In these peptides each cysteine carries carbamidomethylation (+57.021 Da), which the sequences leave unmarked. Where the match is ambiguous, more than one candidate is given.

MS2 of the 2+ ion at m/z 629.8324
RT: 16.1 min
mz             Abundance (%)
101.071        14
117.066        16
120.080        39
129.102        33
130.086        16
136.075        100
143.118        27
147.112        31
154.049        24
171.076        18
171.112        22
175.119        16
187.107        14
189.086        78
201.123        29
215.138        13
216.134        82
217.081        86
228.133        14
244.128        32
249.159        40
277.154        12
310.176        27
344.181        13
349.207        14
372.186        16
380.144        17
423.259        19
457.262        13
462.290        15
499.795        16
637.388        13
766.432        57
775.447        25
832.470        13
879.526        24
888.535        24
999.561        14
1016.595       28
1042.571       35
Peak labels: 147.112 is y1, 310.176 is y2, 423.259 is y3, 637.388 is y5, 766.432 is y6, 1042.571 is y8, 217.081 is b2, 380.144 is b3, 129.102 is y1-H2O, 130.086 is y1-NH3, 189.086 is a2, 215.138 is TL internal, 249.159 is YI-CO internal, 277.154 is YI internal, 344.181 is IET internal, 457.262 is IETL internal, 136.075 is Imm-Y
Suggested sequence: SEYIETLLYK
Estimated confidence: 99%
Mods: none | Molecular formula: C59H91N11O19 | Monoisotopic mass: 1257.6493 Da | Precursor error: +0.8 ppm | Share of listed intensity explained: 53%

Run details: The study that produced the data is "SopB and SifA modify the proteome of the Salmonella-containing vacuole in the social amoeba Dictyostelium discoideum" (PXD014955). Species listed for the study: Dictyostelium discoideum and Salmonella enterica subsp. enterica serovar Typhimurium str. 14028S. Vacuole-enriched fractions run on NuPAGE 4-12% gel, each lane cut into 10 slices, reduced, alkylated, in-gel trypsin digestion, C18 desalting; nano-LC (EASY-nLC 1000, 15 cm C18, 30 min gradient) on Q Exactive Plus, DDA top-10 HCD. Digestion enzyme: trypsin. Fragmentation was carried out by HCD.